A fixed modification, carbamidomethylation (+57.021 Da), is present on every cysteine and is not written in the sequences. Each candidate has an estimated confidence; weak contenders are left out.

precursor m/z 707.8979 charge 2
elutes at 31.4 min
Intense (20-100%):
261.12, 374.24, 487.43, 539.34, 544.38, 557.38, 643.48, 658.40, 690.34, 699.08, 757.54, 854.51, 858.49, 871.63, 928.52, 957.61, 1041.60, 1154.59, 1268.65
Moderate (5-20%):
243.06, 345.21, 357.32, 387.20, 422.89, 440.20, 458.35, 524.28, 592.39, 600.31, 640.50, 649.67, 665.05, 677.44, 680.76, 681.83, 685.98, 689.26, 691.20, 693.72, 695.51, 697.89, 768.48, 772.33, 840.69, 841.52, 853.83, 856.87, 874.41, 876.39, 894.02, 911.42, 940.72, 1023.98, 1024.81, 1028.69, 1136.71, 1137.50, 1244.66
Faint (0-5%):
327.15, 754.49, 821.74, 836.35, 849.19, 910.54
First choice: GIDTAVTNVGLLNK, 99%
Modified residues: none | Mass error: -1.1 ppm | Stretches of unproven order: G1-I2, D3-T4
Peaks accounted for: 699.08 is prec-H2O++; 858.49 is y8+; 544.38 is y5+; 957.61 is y9+; 557.38 is b6+; 871.63 is b9+; 374.24 is y3+; 1154.59 is b12+; 1041.60 is b11+; 1268.65 is b13+; 928.52 is b10+; 757.54 is y7+; 487.43 is y4+; 658.40 is b7+; 643.48 is y6+; 261.12 is y2+; 539.34 is b6-H2O+; 854.51 is b9-NH3+; 841.52 is y8-NH3+; 458.35 is b5+; 640.50 is b7-H2O+; 440.20 is b5-H2O+; 772.33 is b8+; 1136.71 is b12-H2O+; 1028.69 is y10+; 357.32 is y3-NH3+; 911.42 is b10-NH3+; 1244.66 is y12+; 940.72 is y9-NH3+; 387.20 is b4+; 910.54 is b10-H2O+; 754.49 is b8-H2O+

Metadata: Experimental condition: organism: bioreactor sludge metagenome; material: anaerobic bioreactor sludge; extract: SDS-PAGE gel fraction, trypsin digest; method: nanoLC-MS/MS, LTQ-Orbitrap. The proteins were cleaved with trypsin. Fragmentation was done with CID. Low-resolution MS/MS; allow 0.5 m/z on fragment masses.